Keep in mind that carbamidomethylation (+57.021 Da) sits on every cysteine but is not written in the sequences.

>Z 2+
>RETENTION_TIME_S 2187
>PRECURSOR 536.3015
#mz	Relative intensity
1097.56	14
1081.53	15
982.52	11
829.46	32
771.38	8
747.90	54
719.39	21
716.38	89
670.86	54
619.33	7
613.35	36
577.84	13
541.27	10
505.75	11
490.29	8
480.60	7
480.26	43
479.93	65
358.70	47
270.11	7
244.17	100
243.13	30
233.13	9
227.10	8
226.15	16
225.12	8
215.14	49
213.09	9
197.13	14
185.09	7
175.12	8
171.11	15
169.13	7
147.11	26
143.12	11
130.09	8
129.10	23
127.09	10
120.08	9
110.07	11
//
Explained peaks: 147.11 (y1 +K), 490.29 (y4 +LTE), 619.33 (y5 +E), 716.38 (y6 +P), 358.70 (y6²⁺), 829.46 (y7 +L), 243.13 (b2 +EI), 129.10 (y1-H2O), 130.09 (y1-NH3), 225.12 (b2-H2O), 215.14 (a2)
Suggested sequence: EILPELTEK
Match confidence: 0.99
Modifications: none; Formula: C48H82N10O17; Explained intensity: 35%; Cleavages seen: 5 of 8; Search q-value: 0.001; Neutral mass: 1070.588 Da; Order not shown by the fragments: E1-I2, L6-E8

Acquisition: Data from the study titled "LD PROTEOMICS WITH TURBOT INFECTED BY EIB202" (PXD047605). The biological source of the sample is Scophthalmus maximus. Liver homogenised in sucrose buffer, lipid droplets purified by ultracentrifugation and washing, proteins extracted; 4D label-free LC-MS/MS on Q Exactive HF. Sample conditions: material: liver lipid droplets; time: 48 hours post-injection; treatment: PBS injection (control). Proteins were subjected to digestion with trypsin. The spectra come from Q Exactive HF, and fragmentation was by HCD.